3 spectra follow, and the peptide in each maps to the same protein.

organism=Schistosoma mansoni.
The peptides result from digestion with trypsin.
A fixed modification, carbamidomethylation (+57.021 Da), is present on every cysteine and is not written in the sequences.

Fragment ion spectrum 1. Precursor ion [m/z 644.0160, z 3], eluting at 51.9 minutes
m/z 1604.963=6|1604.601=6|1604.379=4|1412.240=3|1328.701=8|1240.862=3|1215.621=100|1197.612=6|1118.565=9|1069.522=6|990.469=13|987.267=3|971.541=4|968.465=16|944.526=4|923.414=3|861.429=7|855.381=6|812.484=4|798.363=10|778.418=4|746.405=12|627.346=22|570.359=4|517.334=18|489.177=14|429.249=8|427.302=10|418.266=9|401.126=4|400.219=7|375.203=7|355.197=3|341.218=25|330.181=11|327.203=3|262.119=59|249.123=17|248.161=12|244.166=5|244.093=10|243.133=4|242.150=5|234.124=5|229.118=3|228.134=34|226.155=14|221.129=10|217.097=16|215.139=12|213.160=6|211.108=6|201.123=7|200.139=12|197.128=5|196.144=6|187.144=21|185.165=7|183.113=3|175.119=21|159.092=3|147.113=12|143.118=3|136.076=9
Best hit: FNIVQLPKEDNDVGLTK
How sure: near certain, 99%
Alternative assignments: none in contention
Ions assigned: 147.113 y(1) +K | 248.161 y(2) +T | 418.266 y(4) +GL | 517.334 y(5) +V | 746.405 y(7) +ND | 861.429 y(8) +D | 990.469 y(9) +E | 1118.565 y(10) +K | 1215.621 y(11) +P | 1328.701 y(12) +L | 778.418 y(14)(2+) +VQ | 262.119 b(2) +FN | 375.203 b(3) +I | 201.123 y(4)-NH3(2+) | 1197.612 y(11)-H2O | 234.124 a(2) | 185.165 int IV-CO | 187.144 int LT-CO | 197.128 int LT-H2O | 200.139 int NI-CO | 213.160 int IV | 215.139 int LT | 226.155 int PK | 228.134 int NI | 242.150 int QL | 327.203 int NIV | 341.218 int IVQ | 355.197 int PKE

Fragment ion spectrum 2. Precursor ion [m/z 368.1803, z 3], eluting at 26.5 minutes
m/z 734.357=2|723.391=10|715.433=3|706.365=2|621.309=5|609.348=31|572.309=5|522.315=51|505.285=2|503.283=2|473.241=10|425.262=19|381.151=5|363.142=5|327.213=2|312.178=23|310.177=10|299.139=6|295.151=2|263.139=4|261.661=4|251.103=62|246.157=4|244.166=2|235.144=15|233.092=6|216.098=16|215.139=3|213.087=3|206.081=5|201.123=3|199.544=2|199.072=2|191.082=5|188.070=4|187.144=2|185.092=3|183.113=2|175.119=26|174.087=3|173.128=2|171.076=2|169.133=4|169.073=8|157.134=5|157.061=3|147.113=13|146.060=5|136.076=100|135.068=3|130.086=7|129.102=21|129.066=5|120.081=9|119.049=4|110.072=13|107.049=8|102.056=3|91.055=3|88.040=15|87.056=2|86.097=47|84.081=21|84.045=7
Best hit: DYTNSPLHR
How sure: near certain, 99%
Alternative assignments: none in contention
Ions assigned: 175.119 y(1) +R | 312.178 y(2) +H | 425.262 y(3) +L | 522.315 y(4) +P | 261.661 y(4)(2+) | 609.348 y(5) +S | 723.391 y(6) +N | 295.151 y(2)-NH3 | 505.285 y(4)-NH3 | 706.365 y(6)-NH3 | 88.040 a(1) | 251.103 a(2) | 185.092 int SP | 216.098 int TN | 86.097 immonium L/I | 87.056 immonium N | 110.072 immonium H | 136.076 immonium Y

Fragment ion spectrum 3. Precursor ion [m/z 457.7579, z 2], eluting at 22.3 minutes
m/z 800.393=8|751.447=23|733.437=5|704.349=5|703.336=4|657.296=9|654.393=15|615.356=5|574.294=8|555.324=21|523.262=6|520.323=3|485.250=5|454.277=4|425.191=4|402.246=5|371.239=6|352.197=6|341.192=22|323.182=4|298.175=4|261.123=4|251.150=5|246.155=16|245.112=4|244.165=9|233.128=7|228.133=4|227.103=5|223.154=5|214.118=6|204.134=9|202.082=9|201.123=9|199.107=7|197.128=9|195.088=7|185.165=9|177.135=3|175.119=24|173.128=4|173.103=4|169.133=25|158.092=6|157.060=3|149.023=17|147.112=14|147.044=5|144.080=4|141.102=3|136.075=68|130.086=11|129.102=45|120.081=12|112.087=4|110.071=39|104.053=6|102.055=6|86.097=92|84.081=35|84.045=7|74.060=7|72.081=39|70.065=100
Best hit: YPVTLHGK
How sure: near certain, 99%
Alternative assignments: none in contention
Ions assigned: 147.112 y(1) +K | 204.134 y(2) +G | 341.192 y(3) +H | 454.277 y(4) +L | 555.324 y(5) +T | 654.393 y(6) +V | 751.447 y(7) +P | 261.123 b(2) +YP | 129.102 y(1)-H2O | 130.086 y(1)-NH3 | 323.182 y(3)-H2O | 733.437 y(7)-H2O | 233.128 a(2) | 169.133 int PV-CO | 173.128 int VT-CO | 195.088 int HG | 197.128 int PV | 201.123 int VT | 223.154 int LH-CO | 251.150 int LH | 298.175 int PVT | 352.197 int TLH | 70.065 immonium P | 72.081 immonium V | 74.060 immonium T | 84.081 immonium K-NH3 | 86.097 immonium L/I | 110.071 immonium H | 136.075 immonium Y

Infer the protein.
Polypyrimidine tract binding protein, putative (A0A3Q0KMW9).

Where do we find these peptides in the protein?
YPVTLHGK (112-119), FNIVQLPKEDNDVGLTK (484-500), DYTNSPLHR (501-509).

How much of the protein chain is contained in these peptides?
The sequence coverage is 34 of 603 residues, equal to 6%.